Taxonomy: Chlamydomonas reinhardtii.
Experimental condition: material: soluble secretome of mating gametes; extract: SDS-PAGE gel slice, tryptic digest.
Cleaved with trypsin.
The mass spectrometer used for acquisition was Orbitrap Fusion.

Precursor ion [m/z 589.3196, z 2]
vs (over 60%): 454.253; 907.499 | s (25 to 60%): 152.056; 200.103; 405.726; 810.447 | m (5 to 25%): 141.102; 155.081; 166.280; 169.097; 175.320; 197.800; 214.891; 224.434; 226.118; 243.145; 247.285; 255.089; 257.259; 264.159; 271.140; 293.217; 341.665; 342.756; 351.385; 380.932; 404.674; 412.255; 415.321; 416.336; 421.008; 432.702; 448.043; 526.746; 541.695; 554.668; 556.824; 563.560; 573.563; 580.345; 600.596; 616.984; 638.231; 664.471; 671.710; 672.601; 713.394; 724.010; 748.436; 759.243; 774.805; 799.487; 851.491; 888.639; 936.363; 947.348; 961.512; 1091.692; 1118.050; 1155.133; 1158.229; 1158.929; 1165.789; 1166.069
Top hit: AGAAPPPSLGPSR (90%)
Modifications: none
Calculated monoisotopic mass: 1176.6251 Da
Precursor error: -0.4 ppm
Cleavages seen: 4 of 12
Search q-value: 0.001
From protein: Guanosine nucleotide diphosphate dissociation inhibitor (CHLRE_09g388467v5, A8J146)
Position in protein: 57-69
Measured neutral mass: 1176.625 Da
Order not shown by the fragments: A1-A3, P7-R13
Labelled peaks: 200.103 b3; 243.145 a4; 271.140 b4; 405.726 y8(2+); 454.253 y9(2+); 713.394 y7; 810.447 y8; 907.499 y9; 961.512 y10-NH3